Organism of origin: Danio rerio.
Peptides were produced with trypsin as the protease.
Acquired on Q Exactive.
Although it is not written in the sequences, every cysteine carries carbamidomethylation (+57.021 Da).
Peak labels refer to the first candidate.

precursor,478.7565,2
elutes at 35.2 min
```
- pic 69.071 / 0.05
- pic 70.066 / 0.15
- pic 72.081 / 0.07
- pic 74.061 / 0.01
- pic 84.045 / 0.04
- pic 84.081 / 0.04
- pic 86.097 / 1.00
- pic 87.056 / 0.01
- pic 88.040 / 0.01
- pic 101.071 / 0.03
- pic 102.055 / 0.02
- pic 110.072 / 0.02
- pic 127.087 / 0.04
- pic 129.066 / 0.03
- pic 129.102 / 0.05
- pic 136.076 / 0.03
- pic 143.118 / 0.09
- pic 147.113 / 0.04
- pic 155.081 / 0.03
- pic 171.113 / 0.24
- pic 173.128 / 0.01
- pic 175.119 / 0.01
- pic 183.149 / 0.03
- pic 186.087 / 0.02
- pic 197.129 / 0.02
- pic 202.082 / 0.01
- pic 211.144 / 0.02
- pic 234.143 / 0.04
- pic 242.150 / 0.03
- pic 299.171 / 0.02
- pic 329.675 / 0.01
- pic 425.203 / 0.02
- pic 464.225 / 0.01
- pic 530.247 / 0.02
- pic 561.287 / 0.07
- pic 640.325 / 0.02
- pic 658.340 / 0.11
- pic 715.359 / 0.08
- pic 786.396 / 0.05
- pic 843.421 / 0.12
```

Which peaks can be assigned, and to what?
70.066 imm P | 74.061 imm T | 84.045 imm E-H2O | 84.081 imm K-NH3 | 86.097 imm L/I | 101.071 int GA-CO | 102.055 imm E | 127.087 int GP-CO | 129.066 int GA | 129.102 y1-H2O | 143.118 a2 | 147.113 y1 | 155.081 int GP | 171.113 b2 | 186.087 int GAG | 234.143 y2 | 242.150 b3 | 299.171 b4 | 329.675 y6++ | 425.203 int PPTE | 561.287 y5 | 640.325 y6-H2O | 658.340 y6 | 715.359 y7 | 786.396 y8 | 843.421 y9

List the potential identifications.
IGAGPPTESK, probability 99%

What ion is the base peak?
m/z 86.097 represents imm L/I, namely the immonium ion of leucine or isoleucine.

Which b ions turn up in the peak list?
b2, b3 and b4.

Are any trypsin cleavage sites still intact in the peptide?
No, none.